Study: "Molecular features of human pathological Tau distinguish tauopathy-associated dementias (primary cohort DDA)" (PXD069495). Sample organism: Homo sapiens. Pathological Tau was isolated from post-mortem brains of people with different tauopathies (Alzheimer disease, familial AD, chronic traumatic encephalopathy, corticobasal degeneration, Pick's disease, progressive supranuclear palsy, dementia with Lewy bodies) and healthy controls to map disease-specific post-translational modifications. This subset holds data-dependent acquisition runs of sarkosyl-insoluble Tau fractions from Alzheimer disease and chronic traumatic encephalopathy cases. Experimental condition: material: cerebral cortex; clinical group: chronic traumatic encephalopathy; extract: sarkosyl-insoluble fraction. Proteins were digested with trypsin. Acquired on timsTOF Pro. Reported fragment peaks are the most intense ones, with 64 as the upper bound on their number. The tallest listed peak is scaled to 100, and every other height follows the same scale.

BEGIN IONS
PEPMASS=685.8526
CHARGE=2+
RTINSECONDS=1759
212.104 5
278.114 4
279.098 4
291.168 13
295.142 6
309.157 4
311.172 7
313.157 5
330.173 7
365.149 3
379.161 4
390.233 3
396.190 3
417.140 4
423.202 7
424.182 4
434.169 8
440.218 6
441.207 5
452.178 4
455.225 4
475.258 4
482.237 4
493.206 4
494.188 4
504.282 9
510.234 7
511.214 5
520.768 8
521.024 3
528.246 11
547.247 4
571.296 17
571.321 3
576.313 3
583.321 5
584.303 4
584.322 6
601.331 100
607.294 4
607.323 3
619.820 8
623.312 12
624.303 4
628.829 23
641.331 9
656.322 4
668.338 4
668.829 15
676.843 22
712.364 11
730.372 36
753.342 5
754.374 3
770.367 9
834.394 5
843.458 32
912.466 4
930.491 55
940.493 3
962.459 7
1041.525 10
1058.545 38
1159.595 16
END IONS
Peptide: NPTQSLEPNVGSK [very strong, 99%]
Modifications: none
Molecular formula: C57H95N17O22
Calculated monoisotopic mass: 1369.6838 Da
Intensity explained: 79%
Protein: Protein FAM171B (FAM171B, Q6P995)
Residues: 480-492
Taxon: Homo sapiens
Measured neutral mass: 1369.691 Da
Order not shown by the fragments: G11-K13
Labelled peaks: y3 = 291.168, y4 = 390.233, y5 = 504.282, y6 = 601.331, y7 = 730.372, y8 = 843.458, y9 = 930.491, y10 = 1058.545, y11 = 1159.595, y12^2+ = 628.829, b2 = 212.104, b4 = 441.207, b5 = 528.246, b6 = 641.331, b7 = 770.367, y6-H2O = 583.321, y6-NH3 = 584.303, y7-H2O = 712.364, y9-H2O = 912.466, y10-NH3 = 1041.525, y10-H2O^2+ = 520.768, y11-H2O^2+ = 571.296, y12-H2O^2+ = 619.820, b3-H2O = 295.142, b4-H2O = 423.202, b4-NH3 = 424.182, b5-H2O = 510.234, b5-NH3 = 511.214, b6-H2O = 623.312, b6-NH3 = 624.303, b7-NH3 = 753.342, p-H2O^2+ = 676.843, int(PNV) = 311.172, int(PNVGS) = 455.225, int(PTQSLE) = 656.322